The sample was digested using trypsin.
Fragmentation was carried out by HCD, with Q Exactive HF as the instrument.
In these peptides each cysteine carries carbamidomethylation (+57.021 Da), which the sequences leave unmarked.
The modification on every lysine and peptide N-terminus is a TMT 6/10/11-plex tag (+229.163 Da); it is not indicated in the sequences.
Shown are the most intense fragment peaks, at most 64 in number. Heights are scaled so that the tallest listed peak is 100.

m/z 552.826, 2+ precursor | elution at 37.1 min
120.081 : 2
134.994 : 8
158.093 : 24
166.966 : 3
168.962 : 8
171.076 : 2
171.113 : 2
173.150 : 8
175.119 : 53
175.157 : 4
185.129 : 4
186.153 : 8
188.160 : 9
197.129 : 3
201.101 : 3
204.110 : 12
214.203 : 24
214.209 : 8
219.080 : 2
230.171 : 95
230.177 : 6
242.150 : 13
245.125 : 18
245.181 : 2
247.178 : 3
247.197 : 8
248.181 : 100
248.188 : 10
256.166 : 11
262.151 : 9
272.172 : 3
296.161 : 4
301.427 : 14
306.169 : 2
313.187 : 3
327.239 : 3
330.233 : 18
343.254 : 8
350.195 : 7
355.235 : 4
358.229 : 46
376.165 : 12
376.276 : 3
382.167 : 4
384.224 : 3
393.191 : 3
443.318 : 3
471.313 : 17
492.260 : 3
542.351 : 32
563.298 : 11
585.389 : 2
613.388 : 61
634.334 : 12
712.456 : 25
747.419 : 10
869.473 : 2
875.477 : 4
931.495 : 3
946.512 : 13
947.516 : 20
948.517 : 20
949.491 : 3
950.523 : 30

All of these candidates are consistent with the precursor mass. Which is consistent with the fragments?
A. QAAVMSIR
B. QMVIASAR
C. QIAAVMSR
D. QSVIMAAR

Select C (QIAAVMSR). Match counts for b and y ions: 3 for A, 3 for B, 12 for C and 3 for D.

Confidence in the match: near certain, 99%
Annotation:
m/z 175.119: y1
m/z 262.151: y2
m/z 393.191: y3
m/z 492.260: y4
m/z 563.298: y5
m/z 634.334: y6
m/z 747.419: y7
m/z 358.229: b1
m/z 471.313: b2
m/z 542.351: b3
m/z 613.388: b4
m/z 712.456: b5
m/z 158.093: y1-NH3
m/z 245.125: y2-NH3
m/z 376.165: y3-NH3
m/z 330.233: a1
m/z 443.318: a2
m/z 585.389: a4
m/z 171.113: int(AV)
m/z 185.129: int(IA)
m/z 219.080: int(MS)
m/z 242.150: int(AAV)
m/z 256.166: int(IAA)
m/z 355.235: int(IAAV)
m/z 230.171: tag ion